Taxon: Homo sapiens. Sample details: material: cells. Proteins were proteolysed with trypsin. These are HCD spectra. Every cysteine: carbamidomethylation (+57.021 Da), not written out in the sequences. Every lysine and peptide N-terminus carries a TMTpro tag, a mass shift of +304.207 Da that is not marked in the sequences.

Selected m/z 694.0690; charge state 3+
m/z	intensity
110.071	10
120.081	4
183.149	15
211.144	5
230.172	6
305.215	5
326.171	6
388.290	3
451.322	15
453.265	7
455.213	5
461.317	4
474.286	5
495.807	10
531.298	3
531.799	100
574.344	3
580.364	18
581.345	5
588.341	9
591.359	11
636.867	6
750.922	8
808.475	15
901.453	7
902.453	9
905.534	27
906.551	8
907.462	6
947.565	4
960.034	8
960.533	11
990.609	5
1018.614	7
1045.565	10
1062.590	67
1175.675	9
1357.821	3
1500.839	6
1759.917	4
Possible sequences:
  RFPLEDIPLDEK: very high
Mods: only the fixed ones
Molecular formula: C83[13C]14H156N18[15N]4O27
Mass error: -0.5 ppm
Intensity explained: 79%
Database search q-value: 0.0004
Source protein: 1-acyl-sn-glycerol-3-phosphate acyltransferase gamma (AGPAT3, Q9NRZ7)
Taxon: Homo sapiens
Residues the ladder does not order: F2-E5, L9-D10
Peak identities: 451.32 -> y1 | 580.36 -> y2 | 808.48 -> y4 | 905.53 -> y5 | 453.27 -> y5^2 | 1018.61 -> y6 | 461.32 -> b1 | 947.57 -> b5 | 474.29 -> b5^2 | 1062.59 -> b6 | 531.80 -> b6^2 | 1175.68 -> b7 | 588.34 -> b7^2 | 636.87 -> b8^2 | 1500.84 -> b10 | 750.92 -> b10^2 | 591.36 -> b2-NH3 | 1045.57 -> b6-NH3 | 183.15 -> internal-PL-CO | 211.14 -> internal-PL | 326.17 -> internal-DIP | 455.21 -> internal-PLED | 120.08 -> imm F | 305.22 -> cleaved tag